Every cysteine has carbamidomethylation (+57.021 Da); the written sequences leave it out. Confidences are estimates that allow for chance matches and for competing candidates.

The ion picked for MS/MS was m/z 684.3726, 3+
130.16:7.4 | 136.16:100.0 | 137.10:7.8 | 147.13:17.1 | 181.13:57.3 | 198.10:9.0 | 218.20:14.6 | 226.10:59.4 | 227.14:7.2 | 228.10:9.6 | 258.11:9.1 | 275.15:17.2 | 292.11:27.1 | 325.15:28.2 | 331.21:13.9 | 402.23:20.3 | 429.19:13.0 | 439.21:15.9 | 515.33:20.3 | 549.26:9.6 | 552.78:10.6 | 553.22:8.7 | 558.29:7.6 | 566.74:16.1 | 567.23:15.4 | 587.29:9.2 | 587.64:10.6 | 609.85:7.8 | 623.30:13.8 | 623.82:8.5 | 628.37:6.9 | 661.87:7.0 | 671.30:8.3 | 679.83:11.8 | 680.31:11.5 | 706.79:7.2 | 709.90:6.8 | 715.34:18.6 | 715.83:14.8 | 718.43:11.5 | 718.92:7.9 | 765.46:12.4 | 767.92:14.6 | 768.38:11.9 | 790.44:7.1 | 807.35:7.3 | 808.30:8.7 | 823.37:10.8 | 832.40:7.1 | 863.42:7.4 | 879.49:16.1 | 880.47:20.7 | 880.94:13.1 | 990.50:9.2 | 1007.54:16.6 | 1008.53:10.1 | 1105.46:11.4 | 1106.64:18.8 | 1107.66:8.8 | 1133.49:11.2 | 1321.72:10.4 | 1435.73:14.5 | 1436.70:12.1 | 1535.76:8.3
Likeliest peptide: YQPQVNSQVQNHILALAK
Match probability: 99%
PTMs: none | Chemical formula: C91H147N27O27 | Share of listed intensity explained: 48% | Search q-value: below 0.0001 | Taxon: Trichodesmium erythraeum
Fragment ions:
130.16:7.4 = y1-NH3 | 136.16:100.0 = imm. Y | 137.10:7.8 = ? | 147.13:17.1 = y1 | 181.13:57.3 = ? | 198.10:9.0 = ? | 218.20:14.6 = y2 | 226.10:59.4 = ? | 227.14:7.2 = ? | 228.10:9.6 = ? | 258.11:9.1 = y5++ | 275.15:17.2 = b2-NH3 | 292.11:27.1 = b2 | 325.15:28.2 = ? | 331.21:13.9 = y3 | 402.23:20.3 = y4 | 429.19:13.0 = ? | 439.21:15.9 = ? | 515.33:20.3 = y5 | 549.26:9.6 = ? | 552.78:10.6 = ? | 553.22:8.7 = ? | 558.29:7.6 = ? | 566.74:16.1 = ? | 567.23:15.4 = ? | 587.29:9.2 = ? | 587.64:10.6 = y16+++ | 609.85:7.8 = ? | 623.30:13.8 = ? | 623.82:8.5 = ? | 628.37:6.9 = y6 | 661.87:7.0 = y12++ | 671.30:8.3 = ? | 679.83:11.8 = ? | 680.31:11.5 = ? | 706.79:7.2 = ? | 709.90:6.8 = ? | 715.34:18.6 = ? | 715.83:14.8 = ? | 718.43:11.5 = y13++ | 718.92:7.9 = ? | 765.46:12.4 = y7 | 767.92:14.6 = y14++ | 768.38:11.9 = ? | 790.44:7.1 = ? | 807.35:7.3 = ? | 808.30:8.7 = ? | 823.37:10.8 = ? | 832.40:7.1 = y15++ | 863.42:7.4 = ? | 879.49:16.1 = y8 | 880.47:20.7 = y16++ | 880.94:13.1 = ? | 990.50:9.2 = y9-NH3 | 1007.54:16.6 = y9 | 1008.53:10.1 = y9 isotope | 1105.46:11.4 = ? | 1106.64:18.8 = y10 | 1107.66:8.8 = y10 isotope | 1133.49:11.2 = ? | 1321.72:10.4 = y12 | 1435.73:14.5 = y13 | 1436.70:12.1 = y13 isotope | 1535.76:8.3 = ?

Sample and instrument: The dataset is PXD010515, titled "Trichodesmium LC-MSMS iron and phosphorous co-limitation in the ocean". Sample species: Trichodesmium erythraeum IMS101. Conditions of this sample: strain: IMS101. Proteins were digested with trypsin. The instrument used was Orbitrap Fusion. Fragment m/z values are accurate only to about 0.5.